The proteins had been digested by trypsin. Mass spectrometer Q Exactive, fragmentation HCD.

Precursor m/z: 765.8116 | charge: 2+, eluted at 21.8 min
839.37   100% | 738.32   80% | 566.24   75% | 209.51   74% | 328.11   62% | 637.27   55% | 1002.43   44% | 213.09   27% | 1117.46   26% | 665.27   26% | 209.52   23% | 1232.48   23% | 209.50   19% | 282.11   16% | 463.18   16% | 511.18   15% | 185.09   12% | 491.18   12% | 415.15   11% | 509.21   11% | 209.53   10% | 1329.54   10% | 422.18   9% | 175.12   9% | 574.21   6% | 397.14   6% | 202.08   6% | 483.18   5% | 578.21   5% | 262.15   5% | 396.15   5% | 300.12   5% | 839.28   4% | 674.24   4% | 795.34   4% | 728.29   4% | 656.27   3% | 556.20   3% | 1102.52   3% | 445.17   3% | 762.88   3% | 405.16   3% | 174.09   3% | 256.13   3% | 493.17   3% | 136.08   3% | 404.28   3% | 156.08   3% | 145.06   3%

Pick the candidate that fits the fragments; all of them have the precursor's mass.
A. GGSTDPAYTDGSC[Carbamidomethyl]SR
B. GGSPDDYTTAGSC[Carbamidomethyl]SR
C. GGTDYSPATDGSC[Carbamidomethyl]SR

B. Matched b and y fragment ions: 8 for A, 14 for B and 5 for C.

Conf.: 0.99
Fragment matches:
136.08	immonium Y
145.06	internal-GS
174.09	a3
175.12	y1
185.09	internal-SP
202.08	b3
213.09	internal-PD
262.15	y2
282.11	internal-SPD-H2O
300.12	internal-SPD
328.11	internal-PDD
396.15	b5-H2O
405.16	y3-NH3
415.15	internal-SPDD
422.18	y3
491.18	internal-PDDY
509.21	y4
511.18	b6-H2O
566.24	y5
637.27	y6
656.27	y12-H2O++
665.27	y12++
674.24	b7-H2O
728.29	y14-H2O++
738.32	y7
839.37	y8
1002.43	y9
1117.46	y10
1232.48	y11
1329.54	y12